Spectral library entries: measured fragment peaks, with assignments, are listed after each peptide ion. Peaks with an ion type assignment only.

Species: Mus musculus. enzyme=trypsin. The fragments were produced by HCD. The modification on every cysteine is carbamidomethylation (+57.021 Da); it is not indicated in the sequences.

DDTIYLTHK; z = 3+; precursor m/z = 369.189
110.072 (530) imm. H
129.103 (132) y1-H2O+
130.087 (86) y1-NH3+
136.076 (999) imm. Y
147.113 (123) y1+
187.144 (906) internal TI-CO
197.129 (63) internal TI-H2O
203.066 (277) a2+
211.119 (76) internal TH-CO
215.139 (92) internal TI
231.061 (182) b2+
239.114 (488) internal TH
249.160 (250) internal IY-CO
266.161 (283) y2-H2O+
277.155 (69) internal IY
284.172 (374) y2+
314.098 (172) b3-H2O+
331.187 (94) y5++
332.109 (133) b3+
352.198 (73) internal LTH
367.209 (93) y3-H2O+
385.219 (439) y3+
480.293 (91) y4-H2O+
498.304 (252) y4+
643.356 (65) y5-H2O+
661.367 (354) y5+
Confidence: secure

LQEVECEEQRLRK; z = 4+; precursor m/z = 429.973
101.071 (211) imm. Q
102.055 (958) imm. E
129.102 (999) y1-H2O+
130.086 (395) y1-NH3+
133.043 (337) imm. C(cam)
147.113 (569) y1+
225.123 (292) b2-NH3+
242.150 (921) b2+
350.732 (266) y5++
371.192 (682) b3+
415.253 (274) y6++
479.775 (416) y7++
559.790 (520) y8++
615.306 (346) y9-H2O++
624.312 (195) y9++
Confidence: secure

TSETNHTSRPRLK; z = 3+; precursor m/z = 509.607
102.055 (163) imm. E
110.072 (402) imm. H
129.103 (999) y1-H2O+
130.087 (305) y1-NH3+
147.113 (381) y1+
161.092 (482) a2+
171.077 (201) b2-H2O+
189.087 (278) b2+
217.083 (84) internal SE
497.800 (115) y8++
513.353 (127) y4+
554.821 (96) y9++
596.833 (73) y10-NH3++
605.345 (322) y10++
661.359 (80) y11-NH3++
661.861 (87) y11-NH3++ isotope
669.867 (301) y11++
670.367 (317) y11++ isotope
704.874 (107) y12-NH3++
713.380 (298) y12++
840.507 (83) y7-NH3+
Confidence: secure